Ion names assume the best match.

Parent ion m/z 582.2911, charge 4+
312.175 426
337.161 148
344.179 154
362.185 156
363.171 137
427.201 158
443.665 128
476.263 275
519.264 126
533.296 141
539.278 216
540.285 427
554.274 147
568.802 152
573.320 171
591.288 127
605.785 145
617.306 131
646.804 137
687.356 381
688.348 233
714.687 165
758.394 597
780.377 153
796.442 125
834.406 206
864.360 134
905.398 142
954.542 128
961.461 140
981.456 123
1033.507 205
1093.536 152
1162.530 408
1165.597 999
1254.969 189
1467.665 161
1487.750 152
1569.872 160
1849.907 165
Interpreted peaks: y2 +HR = 312.18, y3 +D = 427.20, y4 +L = 540.29, y5 +F = 687.36, y5(2+) = 344.18, y6 +A = 758.39, y12 = 1487.75, y15 +PQH = 1849.91, y15(3+) = 617.31, y16-NH3(2+) = 981.46
Match: FTVEPQHIPC(+57.02)VLM(+15.99)AFLDHR
Posterior probability: 85%
Modifications: carbamidomethylation on C10 and oxidation on M13 | Precursor error: -1.9 ppm | Matched intensity: 31% | Source protein: Exportin-T (Xpot, Q9CRT8) | Position in protein: 514-532 | Organism: Mus musculus | Observed mass: 2325.135 Da | Order taken from the database: F1-E4, P5-H7, I8-M13, H18-R19

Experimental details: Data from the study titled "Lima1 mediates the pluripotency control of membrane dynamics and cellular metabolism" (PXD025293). Sample from Mus musculus. Digestion enzyme: trypsin. Analysis was carried out on timsTOF Pro. The peak lists were processed by MaxQuant, which moves fragments of known charge to their 1+ m/z.